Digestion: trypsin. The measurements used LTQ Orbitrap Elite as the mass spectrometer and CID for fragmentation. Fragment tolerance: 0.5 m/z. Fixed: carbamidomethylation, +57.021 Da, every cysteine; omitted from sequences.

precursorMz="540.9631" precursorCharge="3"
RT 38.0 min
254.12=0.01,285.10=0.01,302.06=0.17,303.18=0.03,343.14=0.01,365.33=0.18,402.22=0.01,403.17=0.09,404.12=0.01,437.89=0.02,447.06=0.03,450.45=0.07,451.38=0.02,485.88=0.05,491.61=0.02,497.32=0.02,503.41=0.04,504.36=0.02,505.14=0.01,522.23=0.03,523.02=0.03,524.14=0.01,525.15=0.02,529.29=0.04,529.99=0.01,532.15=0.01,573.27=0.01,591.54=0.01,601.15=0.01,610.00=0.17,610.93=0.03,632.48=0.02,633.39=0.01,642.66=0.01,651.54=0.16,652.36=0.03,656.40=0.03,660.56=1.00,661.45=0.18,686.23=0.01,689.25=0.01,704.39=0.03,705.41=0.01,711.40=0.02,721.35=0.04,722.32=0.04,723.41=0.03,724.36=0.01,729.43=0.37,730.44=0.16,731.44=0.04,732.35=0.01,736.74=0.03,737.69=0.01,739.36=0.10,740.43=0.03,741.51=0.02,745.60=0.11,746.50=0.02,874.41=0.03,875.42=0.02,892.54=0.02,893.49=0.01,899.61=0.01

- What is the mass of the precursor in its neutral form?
  That works out to 1619.867 Da: (m/z − 1.00728) × 3.

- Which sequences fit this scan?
  MK(+42.01)TFTAK(+42.01)PETVKR [95%]

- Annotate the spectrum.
  b2 (302.06), y6^2+ (365.33), b3 (403.17), b3 isotope (404.12), y7^2+ (450.45), y8^2+ (485.88), y4 (503.41), y4 isotope (504.36), a4 (522.23), y10^2+ (610.00), y11^2+ (660.56), b6-H2O (704.39), b6-H2O isotope (705.41), b6 (722.32), y6 (729.43), y6 isotope (730.44), y12^2+ (745.60), b7-H2O (874.41)

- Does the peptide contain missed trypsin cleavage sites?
  1, namely after K12.